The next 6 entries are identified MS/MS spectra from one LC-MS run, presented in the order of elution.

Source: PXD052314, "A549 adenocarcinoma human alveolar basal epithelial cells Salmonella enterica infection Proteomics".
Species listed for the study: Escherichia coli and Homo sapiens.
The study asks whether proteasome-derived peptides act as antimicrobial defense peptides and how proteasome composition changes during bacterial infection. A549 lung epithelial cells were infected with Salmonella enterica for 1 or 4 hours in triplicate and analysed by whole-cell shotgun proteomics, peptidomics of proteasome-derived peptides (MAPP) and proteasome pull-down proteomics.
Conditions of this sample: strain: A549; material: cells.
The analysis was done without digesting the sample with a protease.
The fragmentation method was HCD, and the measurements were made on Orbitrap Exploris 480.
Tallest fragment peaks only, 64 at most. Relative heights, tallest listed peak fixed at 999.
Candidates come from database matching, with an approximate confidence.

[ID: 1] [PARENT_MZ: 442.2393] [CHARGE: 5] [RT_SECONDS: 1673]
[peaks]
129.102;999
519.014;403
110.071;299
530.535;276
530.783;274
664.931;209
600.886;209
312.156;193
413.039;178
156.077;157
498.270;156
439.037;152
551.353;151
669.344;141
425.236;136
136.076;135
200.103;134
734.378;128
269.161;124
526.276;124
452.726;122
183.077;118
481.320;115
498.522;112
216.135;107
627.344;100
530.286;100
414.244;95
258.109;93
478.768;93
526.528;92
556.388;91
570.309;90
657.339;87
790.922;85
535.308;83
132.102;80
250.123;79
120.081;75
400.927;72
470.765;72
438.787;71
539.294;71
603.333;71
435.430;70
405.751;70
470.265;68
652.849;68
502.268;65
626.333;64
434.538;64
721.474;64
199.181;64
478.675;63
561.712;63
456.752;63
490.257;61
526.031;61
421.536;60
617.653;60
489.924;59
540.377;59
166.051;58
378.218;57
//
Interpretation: AQEAVKLYNNHEIRSGKHI (prob. 99%)
Calculated mass: 2206.1607 Da
Matched intensity: 24%
Bond coverage: 10 of 18
Species: Homo sapiens
Precursor neutral mass: 2206.160 Da
Assigned peaks:
  110.071 immonium H
  132.102 y1
  136.076 immonium Y
  183.077 b2-NH3
  200.103 b2
  269.161 y2
  405.751 y7(2+)
  414.244 int IRSG
  470.265 y8(2+)
  470.765 y8(2+) M+1
  489.924 y12(3+)
  490.257 y12(3+) M+1
  530.286 y9-NH3(2+)
  570.309 y14(3+)
  603.333 y15(3+)
  627.344 b6
  652.849 y11(2+)
  734.378 y12(2+)
  790.922 y13(2+)

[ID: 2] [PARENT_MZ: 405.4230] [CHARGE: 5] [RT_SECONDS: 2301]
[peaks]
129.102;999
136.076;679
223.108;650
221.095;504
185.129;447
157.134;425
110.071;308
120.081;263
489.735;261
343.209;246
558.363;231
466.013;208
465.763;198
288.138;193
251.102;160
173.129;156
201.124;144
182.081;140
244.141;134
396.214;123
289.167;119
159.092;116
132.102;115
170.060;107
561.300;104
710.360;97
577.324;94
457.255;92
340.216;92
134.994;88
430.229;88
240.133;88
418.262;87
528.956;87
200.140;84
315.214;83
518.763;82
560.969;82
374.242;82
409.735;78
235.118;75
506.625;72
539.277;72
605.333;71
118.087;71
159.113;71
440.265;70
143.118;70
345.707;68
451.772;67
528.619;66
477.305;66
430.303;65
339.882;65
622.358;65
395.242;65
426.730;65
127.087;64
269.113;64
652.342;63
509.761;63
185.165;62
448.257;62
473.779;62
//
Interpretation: RSVPHLQKVFDRYKSY (prob. 99%)
Calculated mass: 2022.0799 Da
Matched intensity: 33%
Bond coverage: 10 of 15
Precursor neutral mass: 2022.079 Da
Assigned peaks:
  110.071 immonium H
  120.081 immonium F
  136.076 immonium Y
  182.081 y1
  244.141 b2
  251.102 y2-H2O
  269.113 y2
  289.167 b5(2+)
  315.214 a3
  343.209 b3
  345.707 b6(2+)
  409.735 b7(2+)
  440.265 b4
  473.779 b8(2+)
  489.735 y7(2+)
  528.619 y12(3+)
  528.956 y12(3+) M+1
  539.277 y8(2+)
  560.969 y13(3+)
  561.300 y13(3+) M+1
  577.324 b5

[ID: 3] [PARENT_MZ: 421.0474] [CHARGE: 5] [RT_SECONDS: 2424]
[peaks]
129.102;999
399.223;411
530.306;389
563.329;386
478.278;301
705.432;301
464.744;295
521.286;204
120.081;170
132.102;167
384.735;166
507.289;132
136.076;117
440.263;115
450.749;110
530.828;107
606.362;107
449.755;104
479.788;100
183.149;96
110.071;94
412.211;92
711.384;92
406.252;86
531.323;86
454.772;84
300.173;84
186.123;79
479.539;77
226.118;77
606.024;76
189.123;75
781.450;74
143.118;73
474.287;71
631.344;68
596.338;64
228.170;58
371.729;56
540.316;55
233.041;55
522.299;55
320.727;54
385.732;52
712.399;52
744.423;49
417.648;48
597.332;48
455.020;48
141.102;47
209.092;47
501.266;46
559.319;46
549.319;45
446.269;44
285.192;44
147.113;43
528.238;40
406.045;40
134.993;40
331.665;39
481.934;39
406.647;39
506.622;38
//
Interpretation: NRRQLEMILNKPGLKYK (prob. 90%)
Calculated mass: 2100.1990 Da
Matched intensity: 34%
Bond coverage: 6 of 16
Precursor neutral mass: 2100.201 Da
Assigned peaks:
  129.102 y1-H2O
  136.076 immonium Y
  147.113 y1
  399.223 b6(2+)
  464.744 b7(2+)
  474.287 y8(2+)
  521.286 b8(2+)
  530.828 y9(2+)
  705.432 y6

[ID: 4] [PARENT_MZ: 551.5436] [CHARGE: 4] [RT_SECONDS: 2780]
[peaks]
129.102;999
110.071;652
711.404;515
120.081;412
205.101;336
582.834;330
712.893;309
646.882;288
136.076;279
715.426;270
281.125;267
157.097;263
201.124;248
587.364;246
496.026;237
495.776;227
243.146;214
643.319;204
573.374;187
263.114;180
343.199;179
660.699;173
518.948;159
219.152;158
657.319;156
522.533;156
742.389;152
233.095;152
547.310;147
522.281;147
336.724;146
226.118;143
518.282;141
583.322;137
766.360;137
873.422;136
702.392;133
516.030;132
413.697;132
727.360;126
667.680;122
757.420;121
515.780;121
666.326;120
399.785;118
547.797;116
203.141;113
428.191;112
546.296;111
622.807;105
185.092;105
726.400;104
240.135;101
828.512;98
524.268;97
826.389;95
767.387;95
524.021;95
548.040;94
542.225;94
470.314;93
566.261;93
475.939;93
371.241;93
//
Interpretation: [+42.0106]-THFNKGPSYGLSAEVKNKIA (prob. 90%)
Calculated mass: 2202.1433 Da
Matched intensity: 29%
Bond coverage: 10 of 19
Species: Homo sapiens
Precursor neutral mass: 2202.145 Da
Assigned peaks:
  110.071 immonium H
  120.081 immonium F
  136.076 immonium Y
  203.141 y2
  263.114 b2-H2O
  281.125 b2
  336.724 y6(2+)
  371.241 int KNK
  428.191 b3
  515.780 y19(4+)
  516.030 y19(4+) M+1
  566.261 b10(2+)
  573.374 y5
  622.807 b11(2+)
  657.319 b12-H2O(2+)
  666.326 b12(2+)
  667.680 b18(3+)
  727.360 b6
  766.360 b14(2+)

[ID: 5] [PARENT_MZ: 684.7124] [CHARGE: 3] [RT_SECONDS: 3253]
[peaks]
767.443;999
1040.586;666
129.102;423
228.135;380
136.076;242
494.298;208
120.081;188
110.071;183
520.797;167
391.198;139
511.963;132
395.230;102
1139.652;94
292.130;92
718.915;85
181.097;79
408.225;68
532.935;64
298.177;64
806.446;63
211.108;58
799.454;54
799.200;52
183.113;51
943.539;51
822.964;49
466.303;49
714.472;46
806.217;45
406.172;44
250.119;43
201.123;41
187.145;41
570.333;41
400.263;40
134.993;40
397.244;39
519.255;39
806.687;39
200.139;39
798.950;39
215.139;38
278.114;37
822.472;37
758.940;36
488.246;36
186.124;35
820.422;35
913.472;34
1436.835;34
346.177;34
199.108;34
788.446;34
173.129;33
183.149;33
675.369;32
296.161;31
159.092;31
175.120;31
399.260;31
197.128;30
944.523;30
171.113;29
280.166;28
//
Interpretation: INYQPPTVVPGGDLAKVQR (prob. 99%)
Calculated mass: 2051.1164 Da
Matched intensity: 69%
Bond coverage: 9 of 18
Precursor neutral mass: 2051.115 Da
Assigned peaks:
  136.076 immonium Y
  171.113 int PT-CO
  173.129 int TV-CO
  175.120 y1
  181.097 int PT-H2O
  183.113 int TV-H2O
  197.128 int VP
  199.108 int PT
  200.139 a2
  201.123 int TV
  211.108 b2-NH3
  228.135 b2
  250.119 int NY-CO
  278.114 int NY
  280.166 int PTV-H2O
  292.130 int YQ
  296.161 int PPT
  298.177 int PTV
  391.198 b3
  395.230 int PPTV
  397.244 int PTVV
  406.172 int NYQ
  494.298 int PPTVV
  519.255 b4
  520.797 y10(2+)
  570.333 y11(2+)
  714.472 y6
  718.915 y14(2+)
  758.940 y15-NH3(2+)
  767.443 y15(2+)
  822.472 y16-H2O(2+)
  822.964 y16-NH3(2+)
  913.472 b8
  943.539 y9
  1040.586 y10
  1139.652 y11
  1436.835 y14

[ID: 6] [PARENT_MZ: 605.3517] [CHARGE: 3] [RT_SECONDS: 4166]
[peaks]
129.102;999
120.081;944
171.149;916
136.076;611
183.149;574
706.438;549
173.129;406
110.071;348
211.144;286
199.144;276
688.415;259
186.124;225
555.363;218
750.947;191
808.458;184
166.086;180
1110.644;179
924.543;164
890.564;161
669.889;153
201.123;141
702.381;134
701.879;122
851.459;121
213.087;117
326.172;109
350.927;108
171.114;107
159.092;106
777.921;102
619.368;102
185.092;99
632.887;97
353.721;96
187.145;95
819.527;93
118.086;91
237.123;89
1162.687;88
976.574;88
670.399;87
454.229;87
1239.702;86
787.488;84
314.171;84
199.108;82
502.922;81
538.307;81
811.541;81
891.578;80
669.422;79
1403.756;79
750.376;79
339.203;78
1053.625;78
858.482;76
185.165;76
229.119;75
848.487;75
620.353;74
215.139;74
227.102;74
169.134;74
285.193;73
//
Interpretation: VVDPIQSVKGKVVIDAF (prob. 90%)
Calculated mass: 1813.0349 Da
Matched intensity: 29%
Bond coverage: 6 of 16
Species: Homo sapiens
Precursor neutral mass: 1813.033 Da
Assigned peaks:
  120.081 immonium F
  166.086 y1
  171.149 a2
  199.144 b2
  237.123 y2
  285.193 int VKG
  314.171 b3
  326.172 int DPI
  339.203 int PIQ
  454.229 int DPIQ
  750.947 y14(2+)
  808.458 y15(2+)
  848.487 y8
  1162.687 y11